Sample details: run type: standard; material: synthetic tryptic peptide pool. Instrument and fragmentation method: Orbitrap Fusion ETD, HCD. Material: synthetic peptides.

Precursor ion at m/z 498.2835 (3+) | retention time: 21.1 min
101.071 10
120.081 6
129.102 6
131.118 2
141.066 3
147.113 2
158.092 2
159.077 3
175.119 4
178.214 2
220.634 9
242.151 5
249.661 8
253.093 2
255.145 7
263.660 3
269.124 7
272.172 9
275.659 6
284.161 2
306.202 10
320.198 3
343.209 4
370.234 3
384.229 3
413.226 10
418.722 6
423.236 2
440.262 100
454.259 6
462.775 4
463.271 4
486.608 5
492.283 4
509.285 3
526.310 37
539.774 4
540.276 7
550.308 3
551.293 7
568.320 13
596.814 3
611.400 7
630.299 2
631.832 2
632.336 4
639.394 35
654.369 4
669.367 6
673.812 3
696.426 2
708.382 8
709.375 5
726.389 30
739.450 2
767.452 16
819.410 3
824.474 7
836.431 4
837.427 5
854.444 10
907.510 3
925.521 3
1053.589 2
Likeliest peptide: GRQALLQGTQPAPR (confidence 99%)
Modified residues: none | Formula: C63H109N23O19 | Calculated monoisotopic mass: 1491.8270 Da | Backbone bonds with an ion: 10 of 13 | Stretches of unproven order: G1-A4
Identified fragments:
101.071 10 immonium Q
120.081 6 unknown
129.102 6 unknown
131.118 2 unknown
141.066 3 internal GT-18
147.113 2 unknown
158.092 2 y1-17
159.077 3 internal GT
175.119 4 y1
178.214 2 unknown
220.634 9 y4^2+
242.151 5 internal LQ
249.661 8 unknown
253.093 2 unknown
255.145 7 y2-17
263.660 3 b5^2+
269.124 7 unknown
272.172 9 y2
275.659 6 unknown
284.161 2 unknown
306.202 10 unknown
320.198 3 b6^2+
343.209 4 y3
370.234 3 unknown
384.229 3 b7^2+
413.226 10 b4
418.722 6 y8-18^2+
423.236 2 y4-17
440.262 100 y4
454.259 6 b9-18^2+
462.775 4 unknown
463.271 4 unknown
486.608 5 unknown
492.283 4 precursor-18^3+
509.285 3 b5-17
526.310 37 b5
539.774 4 unknown
540.276 7 unknown
550.308 3 unknown
551.293 7 y5-17
568.320 13 y5
596.814 3 unknown
611.400 7 a6
630.299 2 unknown
631.832 2 unknown
632.336 4 unknown
639.394 35 b6
654.369 4 unknown
669.367 6 y6
673.812 3 unknown
696.426 2 unknown
708.382 8 y7-18
709.375 5 y7-18 isotope
726.389 30 y7
739.450 2 a7
767.452 16 b7
819.410 3 unknown
824.474 7 b8
836.431 4 y8-18
837.427 5 y8-17
854.444 10 y8
907.510 3 b9-18
925.521 3 b9
1053.589 2 b10